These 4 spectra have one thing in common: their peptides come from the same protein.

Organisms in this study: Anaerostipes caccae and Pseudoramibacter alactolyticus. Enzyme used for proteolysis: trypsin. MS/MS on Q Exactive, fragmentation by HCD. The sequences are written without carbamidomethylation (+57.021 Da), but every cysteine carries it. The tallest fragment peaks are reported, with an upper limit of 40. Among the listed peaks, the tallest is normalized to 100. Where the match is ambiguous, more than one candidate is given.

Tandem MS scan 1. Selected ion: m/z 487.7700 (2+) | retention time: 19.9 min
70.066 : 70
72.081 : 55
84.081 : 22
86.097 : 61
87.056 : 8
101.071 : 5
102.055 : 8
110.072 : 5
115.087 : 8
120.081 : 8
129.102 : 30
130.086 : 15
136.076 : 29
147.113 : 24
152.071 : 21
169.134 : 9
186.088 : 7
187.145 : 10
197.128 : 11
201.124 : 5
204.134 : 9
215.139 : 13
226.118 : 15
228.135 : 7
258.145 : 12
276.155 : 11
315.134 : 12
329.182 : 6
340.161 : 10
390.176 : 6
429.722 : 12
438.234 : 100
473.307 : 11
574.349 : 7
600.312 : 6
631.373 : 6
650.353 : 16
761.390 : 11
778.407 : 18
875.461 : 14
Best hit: VPQNFIEK - confident
What each peak is:
- immonium P, 70.07
- immonium V, 72.08
- immonium K-NH3, 84.08
- immonium L/I, 86.10
- immonium N, 87.06
- immonium Q, 101.07
- immonium E, 102.06
- immonium F, 120.08
- y1-H2O, 129.10
- y1-NH3, 130.09
- y1, 147.11
- a2, 169.13
- b2, 197.13
- internal-PQ, 226.12
- y2-H2O, 258.15
- y2, 276.16
- internal-PQN, 340.16
- internal-QNF, 390.18
- y7-NH3^2, 429.72
- y7^2, 438.23
- internal-PQNFI, 600.31
- y5, 650.35
- y6-NH3, 761.39
- y6, 778.41
- y7, 875.46

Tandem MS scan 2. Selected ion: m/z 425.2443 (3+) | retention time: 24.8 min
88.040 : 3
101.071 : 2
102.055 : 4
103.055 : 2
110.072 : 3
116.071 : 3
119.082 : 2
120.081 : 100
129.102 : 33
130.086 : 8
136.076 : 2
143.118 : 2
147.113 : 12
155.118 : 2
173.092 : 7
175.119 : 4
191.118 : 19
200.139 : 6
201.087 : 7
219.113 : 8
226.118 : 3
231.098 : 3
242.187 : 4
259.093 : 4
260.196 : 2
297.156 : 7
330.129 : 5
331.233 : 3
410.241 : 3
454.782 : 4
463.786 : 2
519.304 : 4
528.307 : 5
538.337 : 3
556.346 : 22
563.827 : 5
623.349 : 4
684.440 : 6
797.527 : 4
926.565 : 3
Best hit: FAEELKPQALK - confident
What each peak is:
- immonium Q, 101.07
- immonium E, 102.06
- immonium F, 120.08
- y1-H2O, 129.10
- y1-NH3, 130.09
- y1, 147.11
- internal-AE-CO, 173.09
- a2, 191.12
- internal-AE, 201.09
- b2, 219.11
- internal-PQ, 226.12
- internal-EE-CO, 231.10
- y2-H2O, 242.19
- internal-EE, 259.09
- y2, 260.20
- internal-PQA, 297.16
- internal-AEE, 330.13
- y3, 331.23
- internal-PQAL, 410.24
- y8-H2O^2, 454.78
- y8^2, 463.79
- y9-H2O^2, 519.30
- y9^2, 528.31
- y5, 556.35
- y10^2, 563.83
- y6, 684.44
- y7, 797.53
- y8, 926.57

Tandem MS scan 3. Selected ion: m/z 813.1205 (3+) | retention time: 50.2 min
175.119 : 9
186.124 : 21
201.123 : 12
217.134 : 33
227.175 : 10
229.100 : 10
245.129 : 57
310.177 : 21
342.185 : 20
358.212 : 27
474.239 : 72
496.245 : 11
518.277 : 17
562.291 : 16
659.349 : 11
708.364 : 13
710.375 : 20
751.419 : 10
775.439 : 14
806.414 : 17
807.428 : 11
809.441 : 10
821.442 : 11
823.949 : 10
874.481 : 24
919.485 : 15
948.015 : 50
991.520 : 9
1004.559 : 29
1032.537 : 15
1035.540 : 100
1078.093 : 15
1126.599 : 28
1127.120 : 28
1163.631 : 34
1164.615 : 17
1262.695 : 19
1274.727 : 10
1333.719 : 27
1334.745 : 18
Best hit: GKPFIFTAEIAVKPEVTLGEYK - confident
What each peak is:
- b2, 186.12
- internal-VT, 201.12
- internal-PF-CO, 217.13
- internal-PF, 245.13
- y2, 310.18
- internal-PFI, 358.21
- y4, 496.25
- y9^2, 518.28
- y6, 710.38
- y20^3, 751.42
- prec-NH3^3, 807.43
- y7, 809.44
- y15^2, 823.95
- y16^2, 874.48
- y17^2, 948.02
- b9, 991.52
- y18^2, 1004.56
- y9, 1035.54
- y19^2, 1078.09
- y20^2, 1126.60
- y10, 1163.63
- y11, 1262.70
- b12, 1274.73
- y12, 1333.72

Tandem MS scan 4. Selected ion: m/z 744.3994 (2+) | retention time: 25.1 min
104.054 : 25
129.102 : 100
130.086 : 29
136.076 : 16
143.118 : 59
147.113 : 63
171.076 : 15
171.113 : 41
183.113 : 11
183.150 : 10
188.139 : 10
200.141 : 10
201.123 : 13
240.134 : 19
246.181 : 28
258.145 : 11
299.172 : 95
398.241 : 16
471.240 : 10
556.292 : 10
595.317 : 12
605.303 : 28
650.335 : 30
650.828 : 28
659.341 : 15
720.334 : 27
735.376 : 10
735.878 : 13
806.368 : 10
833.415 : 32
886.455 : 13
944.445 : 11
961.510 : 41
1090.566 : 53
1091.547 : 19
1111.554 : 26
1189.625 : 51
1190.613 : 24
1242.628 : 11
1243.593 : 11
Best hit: GLQVEKLDNNMVK - confident
What each peak is:
- immonium M, 104.05
- y1-H2O, 129.10
- y1-NH3, 130.09
- a2, 143.12
- y1, 147.11
- b2, 171.11
- internal-EK-H2O, 240.13
- y2, 246.18
- internal-EK, 258.15
- b3, 299.17
- b4, 398.24
- b10^2, 556.29
- y10^2, 595.32
- y5, 605.30
- y11-H2O^2, 650.34
- y11-NH3^2, 650.83
- y11^2, 659.34
- y6, 720.33
- prec-NH3^2, 735.88
- y7, 833.42
- y8, 961.51
- y9, 1090.57
- b10, 1111.55
- y10, 1189.63
- b11, 1242.63

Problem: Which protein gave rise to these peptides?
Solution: Trigger factor (tig, B0MBM3, Anaerostipes caccae).

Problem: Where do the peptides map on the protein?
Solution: GLQVEKLDNNMVK (2-14), VPQNFIEK (49-56), GKPFIFTAEIAVKPEVTLGEYK (101-122), FAEELKPQALK (344-354).

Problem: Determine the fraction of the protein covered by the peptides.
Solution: The protein has 428 residues and they cover 54 of them (13%).